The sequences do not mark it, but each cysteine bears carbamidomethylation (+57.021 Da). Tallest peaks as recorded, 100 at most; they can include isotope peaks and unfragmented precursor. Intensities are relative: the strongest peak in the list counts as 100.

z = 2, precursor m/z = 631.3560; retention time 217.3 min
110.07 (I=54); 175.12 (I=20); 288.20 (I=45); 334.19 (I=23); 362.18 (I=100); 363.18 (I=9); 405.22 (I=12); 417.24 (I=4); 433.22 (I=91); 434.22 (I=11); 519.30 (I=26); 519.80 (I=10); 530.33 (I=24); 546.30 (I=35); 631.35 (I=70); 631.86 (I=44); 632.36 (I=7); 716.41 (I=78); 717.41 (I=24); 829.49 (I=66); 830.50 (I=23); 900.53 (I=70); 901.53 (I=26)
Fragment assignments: y1 175.12, y2 288.20, y3 417.24, y4 530.33, y5 716.41, y6 829.49, y7 900.53, y8^2 519.30, b3 362.18, b4 433.22, b5 546.30, a3 334.19, a4 405.22, precursor^2 631.35, imm(H) 110.07, b3 M+1 363.18, b4 M+1 434.22, y8^2 M+1 519.80, precursor^2 M+1 631.86, precursor^2 M+2 632.36, y5 M+1 717.41, y6 M+1 830.50, y7 M+1 901.53
Call: [-17.0265]-QLHALWLELR
Confidence: very strong, 99%
Mods: cyclisation to pyroglutamate on the N-terminus; Formula: C60H92N16O14; Calculated mass: 1260.6979 Da; Mass error: -0.4 ppm; Cleavages seen: 8 of 9; Neutral mass: 1260.697 Da

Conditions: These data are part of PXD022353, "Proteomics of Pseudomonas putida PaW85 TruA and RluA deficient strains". The sample was taken from Pseudomonas putida KT2440. Experimental condition: strain: PaW85 (KT2440 isogenic); material: whole cells; genotype: wild type; medium: M9 glucose + casamino acids; time: mid-log phase. Proteolysis was carried out with trypsin. Source instrument: LTQ Orbitrap XL.